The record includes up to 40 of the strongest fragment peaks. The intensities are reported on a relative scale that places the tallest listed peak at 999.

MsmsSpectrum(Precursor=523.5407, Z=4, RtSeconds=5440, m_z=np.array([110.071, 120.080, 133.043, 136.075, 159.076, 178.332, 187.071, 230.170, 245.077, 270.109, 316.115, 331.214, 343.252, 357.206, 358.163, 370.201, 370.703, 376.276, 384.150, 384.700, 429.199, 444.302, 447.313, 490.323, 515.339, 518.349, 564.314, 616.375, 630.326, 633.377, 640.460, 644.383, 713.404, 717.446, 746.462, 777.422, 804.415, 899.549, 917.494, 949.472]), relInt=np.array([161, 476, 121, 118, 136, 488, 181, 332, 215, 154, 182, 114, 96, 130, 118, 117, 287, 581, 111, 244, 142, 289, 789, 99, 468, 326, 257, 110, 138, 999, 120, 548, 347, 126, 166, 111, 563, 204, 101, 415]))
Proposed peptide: [TMT6plex]-TIAEC[Carbamidomethyl]LADELIN[Deamidated]AAK[TMT6plex] (almost certain, 99%)
Modified residues: a TMT 6/10/11-plex tag on the N-terminus, carbamidomethylation on C5, deamidation on N12 and a TMT 6/10/11-plex tag on K15
Molecular formula: C85[13C]8H157N19[15N]2O30S
Theoretical neutral mass: 2090.1335 Da
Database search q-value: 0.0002
Species: Homo sapiens
Observed mass: 2090.134 Da
Order not shown by the fragments: A7-L10
Fragment matches: 376.28 y1+ | 447.31 y2+ | 518.35 y3+ | 633.38 y4+ | 746.46 y5+ | 331.21 b1+ | 444.30 b2+ | 515.34 b3+ | 644.38 b4+ | 804.42 b5+ | 917.49 b6+ | 159.08 int. AD-CO | 187.07 int. AD | 245.08 int. DE | 316.12 int. ADE | 358.16 int. DEL | 429.20 int. LADE | 133.04 immonium C(cam) | 230.17 intact tag

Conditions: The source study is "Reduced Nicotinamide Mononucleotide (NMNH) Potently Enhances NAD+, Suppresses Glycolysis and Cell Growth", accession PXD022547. The material is from Homo sapiens. Experimental condition: material: cultured cells. Digestion was done with trypsin. Acquisition details: instrument Orbitrap Fusion Lumos, fragmentation HCD.